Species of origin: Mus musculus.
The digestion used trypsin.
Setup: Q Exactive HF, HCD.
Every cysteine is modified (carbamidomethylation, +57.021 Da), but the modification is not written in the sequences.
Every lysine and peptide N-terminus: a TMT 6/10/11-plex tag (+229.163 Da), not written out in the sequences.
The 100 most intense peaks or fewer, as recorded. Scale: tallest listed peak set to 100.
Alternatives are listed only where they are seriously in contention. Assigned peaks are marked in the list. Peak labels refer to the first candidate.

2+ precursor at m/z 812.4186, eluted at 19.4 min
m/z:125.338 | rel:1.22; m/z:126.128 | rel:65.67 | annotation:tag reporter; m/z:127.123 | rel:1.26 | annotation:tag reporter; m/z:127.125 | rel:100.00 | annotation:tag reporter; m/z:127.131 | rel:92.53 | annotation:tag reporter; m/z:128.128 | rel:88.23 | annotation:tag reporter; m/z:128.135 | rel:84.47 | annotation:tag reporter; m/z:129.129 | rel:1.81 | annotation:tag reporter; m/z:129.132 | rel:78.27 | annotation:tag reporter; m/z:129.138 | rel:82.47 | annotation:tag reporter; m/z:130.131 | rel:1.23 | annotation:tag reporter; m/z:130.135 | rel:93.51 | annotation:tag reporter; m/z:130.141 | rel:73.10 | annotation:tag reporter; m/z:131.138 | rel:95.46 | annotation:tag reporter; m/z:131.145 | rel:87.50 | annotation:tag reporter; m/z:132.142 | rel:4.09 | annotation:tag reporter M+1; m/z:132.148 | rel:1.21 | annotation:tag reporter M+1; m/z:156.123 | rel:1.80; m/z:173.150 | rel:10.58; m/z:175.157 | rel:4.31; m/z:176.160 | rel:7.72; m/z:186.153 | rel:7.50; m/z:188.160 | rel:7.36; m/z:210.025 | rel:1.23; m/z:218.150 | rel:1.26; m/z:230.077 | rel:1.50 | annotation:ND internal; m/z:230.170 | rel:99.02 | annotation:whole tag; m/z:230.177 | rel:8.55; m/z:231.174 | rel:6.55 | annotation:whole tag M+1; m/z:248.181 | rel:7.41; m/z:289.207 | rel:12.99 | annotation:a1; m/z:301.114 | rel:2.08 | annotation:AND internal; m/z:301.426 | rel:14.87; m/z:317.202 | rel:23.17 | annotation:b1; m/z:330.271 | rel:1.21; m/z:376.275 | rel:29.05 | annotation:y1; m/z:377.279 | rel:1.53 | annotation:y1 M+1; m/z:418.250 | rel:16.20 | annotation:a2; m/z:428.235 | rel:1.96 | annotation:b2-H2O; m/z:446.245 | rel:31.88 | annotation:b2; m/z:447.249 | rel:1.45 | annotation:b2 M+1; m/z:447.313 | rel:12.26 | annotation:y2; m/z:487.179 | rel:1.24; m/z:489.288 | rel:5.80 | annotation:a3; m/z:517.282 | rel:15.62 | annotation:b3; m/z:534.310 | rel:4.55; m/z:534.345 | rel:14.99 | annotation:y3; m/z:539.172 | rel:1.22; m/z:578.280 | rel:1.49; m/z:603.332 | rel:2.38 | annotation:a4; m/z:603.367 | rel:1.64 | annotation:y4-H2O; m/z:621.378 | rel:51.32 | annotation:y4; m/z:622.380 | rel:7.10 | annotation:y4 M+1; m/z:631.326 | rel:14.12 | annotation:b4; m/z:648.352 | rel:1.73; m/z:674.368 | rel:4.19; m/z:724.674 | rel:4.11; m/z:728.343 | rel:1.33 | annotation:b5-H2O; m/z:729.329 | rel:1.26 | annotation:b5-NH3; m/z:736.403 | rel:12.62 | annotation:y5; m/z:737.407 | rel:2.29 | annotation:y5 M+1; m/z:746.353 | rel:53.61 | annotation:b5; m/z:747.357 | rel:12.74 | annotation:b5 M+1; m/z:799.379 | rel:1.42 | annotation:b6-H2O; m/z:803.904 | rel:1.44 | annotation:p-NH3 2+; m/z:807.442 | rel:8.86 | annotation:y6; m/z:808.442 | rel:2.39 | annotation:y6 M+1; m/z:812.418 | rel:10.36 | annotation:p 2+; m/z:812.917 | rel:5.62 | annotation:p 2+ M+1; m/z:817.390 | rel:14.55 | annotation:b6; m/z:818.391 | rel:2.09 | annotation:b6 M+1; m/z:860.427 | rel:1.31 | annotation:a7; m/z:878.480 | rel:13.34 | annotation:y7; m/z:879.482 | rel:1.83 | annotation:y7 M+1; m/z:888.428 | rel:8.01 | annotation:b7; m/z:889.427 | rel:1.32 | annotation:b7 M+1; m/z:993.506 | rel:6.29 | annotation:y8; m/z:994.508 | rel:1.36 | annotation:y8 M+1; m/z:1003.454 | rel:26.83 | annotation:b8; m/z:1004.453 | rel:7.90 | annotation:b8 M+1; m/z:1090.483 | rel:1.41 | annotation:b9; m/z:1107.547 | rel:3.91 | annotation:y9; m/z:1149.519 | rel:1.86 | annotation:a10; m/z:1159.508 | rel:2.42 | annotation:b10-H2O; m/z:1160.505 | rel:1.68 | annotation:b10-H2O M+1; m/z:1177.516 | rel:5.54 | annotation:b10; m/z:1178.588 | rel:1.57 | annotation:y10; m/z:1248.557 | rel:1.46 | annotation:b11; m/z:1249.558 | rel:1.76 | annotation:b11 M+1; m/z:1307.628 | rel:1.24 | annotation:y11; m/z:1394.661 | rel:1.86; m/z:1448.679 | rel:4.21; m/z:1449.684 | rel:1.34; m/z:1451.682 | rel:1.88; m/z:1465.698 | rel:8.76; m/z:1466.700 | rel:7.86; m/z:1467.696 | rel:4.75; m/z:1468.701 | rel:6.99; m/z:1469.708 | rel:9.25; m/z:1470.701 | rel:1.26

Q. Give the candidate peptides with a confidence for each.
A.
1. SEANDAADSSAK - 99%

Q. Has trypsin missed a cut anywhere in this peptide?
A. Missed sites: 0.